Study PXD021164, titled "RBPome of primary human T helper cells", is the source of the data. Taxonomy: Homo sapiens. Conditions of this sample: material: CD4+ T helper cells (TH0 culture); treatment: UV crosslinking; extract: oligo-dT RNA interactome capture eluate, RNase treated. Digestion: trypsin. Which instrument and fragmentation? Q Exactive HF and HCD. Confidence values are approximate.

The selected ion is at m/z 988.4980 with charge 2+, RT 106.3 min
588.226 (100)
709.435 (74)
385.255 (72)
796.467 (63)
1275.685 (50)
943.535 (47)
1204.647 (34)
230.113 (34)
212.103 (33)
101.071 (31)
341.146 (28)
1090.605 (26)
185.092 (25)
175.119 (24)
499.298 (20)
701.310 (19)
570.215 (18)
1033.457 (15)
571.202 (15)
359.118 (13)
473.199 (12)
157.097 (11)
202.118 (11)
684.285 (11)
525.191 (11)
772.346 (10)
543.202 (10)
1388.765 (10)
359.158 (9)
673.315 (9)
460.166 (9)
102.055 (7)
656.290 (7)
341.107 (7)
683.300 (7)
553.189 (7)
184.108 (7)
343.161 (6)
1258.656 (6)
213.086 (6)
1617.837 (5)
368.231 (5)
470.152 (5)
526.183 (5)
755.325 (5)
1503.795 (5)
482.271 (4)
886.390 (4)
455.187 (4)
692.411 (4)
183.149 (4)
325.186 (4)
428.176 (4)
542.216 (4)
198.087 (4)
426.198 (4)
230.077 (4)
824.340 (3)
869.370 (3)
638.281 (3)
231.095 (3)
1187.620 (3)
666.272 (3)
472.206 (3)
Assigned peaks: 175.119 (y1+ +R), 385.255 (y3+ +PI), 499.298 (y4+ +N), 709.435 (y6+ +PL), 796.467 (y7+ +S), 943.535 (y8+ +F), 1090.605 (y9+ +F), 1204.647 (y10+ +N), 1275.685 (y11+ +A), 1388.765 (y12+ +I), 1503.795 (y13+ +D), 1617.837 (y14+ +N), 230.113 (b2+ +(cam)-AT), 359.158 (b3+ +E), 473.199 (b4+ +N), 588.226 (b5+ +D), 701.310 (b6+ +I), 772.346 (b7+ +A), 886.390 (b8+ +N), 1033.457 (b9+ +F), 368.231 (y3-NH3+), 482.271 (y4-NH3+), 692.411 (y6-NH3+), 1187.620 (y10-NH3+), 1258.656 (y11-NH3+), 212.103 (b2-H2O+), 341.146 (b3-H2O+), 455.187 (b4-H2O+), 570.215 (b5-H2O+), 571.202 (b5-NH3+), 683.300 (b6-H2O+), 684.285 (b6-NH3+), 755.325 (b7-NH3+), 869.370 (b8-NH3+), 101.071 (a1+), 202.118 (a2+), 673.315 (a6+), 157.097 (SP-CO internal), 185.092 (SP internal), 230.077 (ND internal), 325.186 (PLN internal), 341.107 (END-H2O internal), 343.161 (NDI internal), 359.118 (END internal), 460.166 (TEND internal), 472.206 (ENDI internal), 102.055 (imm E)
Likeliest peptide: (cam)-ATENDIANFFSPLNPIR
Reliability: tentative, 40%